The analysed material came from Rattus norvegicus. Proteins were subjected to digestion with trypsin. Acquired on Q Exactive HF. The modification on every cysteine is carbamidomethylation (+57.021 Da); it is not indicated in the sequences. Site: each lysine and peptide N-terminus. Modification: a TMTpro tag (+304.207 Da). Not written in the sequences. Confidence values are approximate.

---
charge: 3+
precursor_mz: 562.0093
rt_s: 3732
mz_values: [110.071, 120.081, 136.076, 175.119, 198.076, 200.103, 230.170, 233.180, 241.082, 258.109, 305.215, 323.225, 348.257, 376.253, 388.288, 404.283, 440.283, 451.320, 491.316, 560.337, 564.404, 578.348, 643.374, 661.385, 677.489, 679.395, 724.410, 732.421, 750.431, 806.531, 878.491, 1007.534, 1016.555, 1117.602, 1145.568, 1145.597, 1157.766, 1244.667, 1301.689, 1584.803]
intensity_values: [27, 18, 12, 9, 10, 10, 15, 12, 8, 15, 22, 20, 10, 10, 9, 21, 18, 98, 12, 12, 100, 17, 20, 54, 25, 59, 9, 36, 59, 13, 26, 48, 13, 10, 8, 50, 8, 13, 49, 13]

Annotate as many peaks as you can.
200.103 internal AQ | 258.109 internal QE | 305.215 cleaved tag | 404.283 b1 | 451.320 y1 | 491.316 b2 | 560.337 b3-H2O | 564.404 y2 | 578.348 b3 | 661.385 b4-H2O | 677.489 y3 | 679.395 b4 | 732.421 b5-H2O | 750.431 b5 | 806.531 y4 | 878.491 b6 | 1007.534 b7

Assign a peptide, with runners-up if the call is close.
VSSTAQEILK
Probability correct: 99%

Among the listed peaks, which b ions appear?
b1, b2, b3, b4, b5, b6 and b7.

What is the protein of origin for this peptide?
Rap guanine nucleotide exchange factor 5 (Rapgef5, P83900), residues 260 to 269.